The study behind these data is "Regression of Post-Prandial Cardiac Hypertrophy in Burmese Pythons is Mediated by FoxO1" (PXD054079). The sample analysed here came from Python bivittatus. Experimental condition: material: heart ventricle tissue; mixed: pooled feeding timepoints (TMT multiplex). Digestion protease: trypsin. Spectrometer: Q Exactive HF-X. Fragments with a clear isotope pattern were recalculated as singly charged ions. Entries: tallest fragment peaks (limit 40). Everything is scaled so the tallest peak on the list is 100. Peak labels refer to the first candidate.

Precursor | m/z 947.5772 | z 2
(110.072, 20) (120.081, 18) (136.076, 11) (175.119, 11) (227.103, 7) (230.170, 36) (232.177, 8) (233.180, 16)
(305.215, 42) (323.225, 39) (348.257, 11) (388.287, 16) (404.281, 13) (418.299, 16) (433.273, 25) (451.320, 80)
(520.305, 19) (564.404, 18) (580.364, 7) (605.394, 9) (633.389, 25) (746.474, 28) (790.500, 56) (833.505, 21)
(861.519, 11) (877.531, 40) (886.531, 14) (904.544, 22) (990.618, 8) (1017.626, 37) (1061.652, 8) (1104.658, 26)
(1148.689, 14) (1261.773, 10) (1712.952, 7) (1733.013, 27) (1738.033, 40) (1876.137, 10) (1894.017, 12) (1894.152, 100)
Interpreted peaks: 451.320 = y1, 564.404 = y2, 790.500 = y4, 877.531 = y5, 990.618 = y6, 1061.652 = y7, 1148.689 = y8, 1261.773 = y9, 433.273 = b1, 520.305 = b2, 633.389 = b3, 746.474 = b4, 833.505 = b5, 904.544 = b6, 1017.626 = b7, 1104.658 = b8, 886.531 = b6-H2O, 605.394 = a3, 1894.152 = precursor, 227.103 = internal PE, 305.215 = tag ion
First choice: [+304.2071]-QSILSAISPELK[+304.2071] [99%]
Theoretical neutral mass: 1893.1432 Da | Intensity explained: 65% | Bonds covered: 10 of 11 | From protein: Nesprin-2 (LOC103067862, A0A9F5IY19) | Protein positions: 3800-3811 | Organism: Python bivittatus | Measured neutral mass: 1893.140 Da